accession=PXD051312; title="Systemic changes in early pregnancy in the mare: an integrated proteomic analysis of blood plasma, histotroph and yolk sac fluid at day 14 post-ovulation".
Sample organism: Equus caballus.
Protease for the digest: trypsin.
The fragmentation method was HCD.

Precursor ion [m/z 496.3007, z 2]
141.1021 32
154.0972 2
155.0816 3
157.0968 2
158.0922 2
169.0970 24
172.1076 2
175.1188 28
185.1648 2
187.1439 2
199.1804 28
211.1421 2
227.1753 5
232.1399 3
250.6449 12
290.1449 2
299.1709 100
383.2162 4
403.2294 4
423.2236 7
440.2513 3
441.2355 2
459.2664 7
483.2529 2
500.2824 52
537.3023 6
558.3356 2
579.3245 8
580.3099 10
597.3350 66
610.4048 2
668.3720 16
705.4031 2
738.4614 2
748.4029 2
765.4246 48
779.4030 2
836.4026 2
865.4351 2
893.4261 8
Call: LIPAPPLDR (prob. 99%)
Modified residues: none
Molecular formula: C46H78N12O12
Calculated mass: 990.5862 Da
Explained intensity: 89%
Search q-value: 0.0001
Protein match: Lipocalin 2 (LCN2, A0A9L0SLH9)
Protein positions: 135-143
Protein's organism: Equus caballus
Measured neutral mass: 990.587 Da
Order taken from the database: none
Ions assigned:
y(1): 175.1188
y(2): 290.1449
y(3): 403.2294
y(4): 500.2824
y(4)^2+: 250.6449
y(5): 597.3350
y(5)^2+: 299.1709
y(6): 668.3720
y(7): 765.4246
y(7)^2+: 383.2162
b(2): 227.1753
y(1)-17: 158.0922
y(4)-17: 483.2529
y(5)-18: 579.3245
y(5)-17: 580.3099
y(7)-17: 748.4029
a(2): 199.1804
int. PA-28: 141.1021
int. PA: 169.0970
int. IP: 211.1421
int. PPLD: 423.2236